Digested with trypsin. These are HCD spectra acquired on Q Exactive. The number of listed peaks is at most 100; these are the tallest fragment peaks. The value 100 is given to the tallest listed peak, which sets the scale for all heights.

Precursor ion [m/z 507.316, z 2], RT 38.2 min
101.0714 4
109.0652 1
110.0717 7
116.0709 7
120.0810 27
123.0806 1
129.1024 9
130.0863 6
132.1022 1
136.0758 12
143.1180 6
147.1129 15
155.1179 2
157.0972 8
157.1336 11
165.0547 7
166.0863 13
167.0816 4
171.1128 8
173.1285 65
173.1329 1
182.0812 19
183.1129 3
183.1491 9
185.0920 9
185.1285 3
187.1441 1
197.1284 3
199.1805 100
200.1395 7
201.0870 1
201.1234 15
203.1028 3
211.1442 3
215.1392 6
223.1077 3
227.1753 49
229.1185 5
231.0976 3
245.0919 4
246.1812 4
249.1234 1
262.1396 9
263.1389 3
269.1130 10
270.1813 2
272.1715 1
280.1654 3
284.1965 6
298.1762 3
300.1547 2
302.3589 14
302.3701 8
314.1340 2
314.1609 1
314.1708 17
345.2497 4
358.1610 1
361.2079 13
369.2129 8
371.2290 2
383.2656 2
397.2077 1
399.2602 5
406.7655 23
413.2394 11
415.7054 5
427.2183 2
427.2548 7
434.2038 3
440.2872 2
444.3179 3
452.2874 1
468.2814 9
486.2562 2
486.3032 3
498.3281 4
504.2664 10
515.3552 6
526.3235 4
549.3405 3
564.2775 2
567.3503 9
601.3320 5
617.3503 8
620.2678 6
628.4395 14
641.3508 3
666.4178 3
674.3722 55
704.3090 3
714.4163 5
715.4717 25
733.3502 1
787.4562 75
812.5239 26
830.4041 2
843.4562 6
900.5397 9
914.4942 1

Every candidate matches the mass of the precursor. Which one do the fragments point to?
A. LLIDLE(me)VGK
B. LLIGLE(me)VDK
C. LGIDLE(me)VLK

Answer: B
Series b and y, matched ions: 5 for A, 9 for B and 4 for C.

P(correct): 0.90
Fragment assignments: y1 = 147.1129 | y2 = 262.1396 | y3 = 361.2079 | y4 = 504.2664 | y5 = 617.3503 | y6 = 674.3722 | y7 = 787.4562 | y8 = 900.5397 | b2 = 227.1753 | y1-H2O = 129.1024 | y1-NH3 = 130.0863 | y4-H2O = 486.2562 | a2 = 199.1805 | LIG internal = 284.1965 | GLE(me) internal = 314.1708 | E(me)VD internal = 358.1610 | GLE(me)V internal = 413.2394 | IGLE(me) internal = 427.2548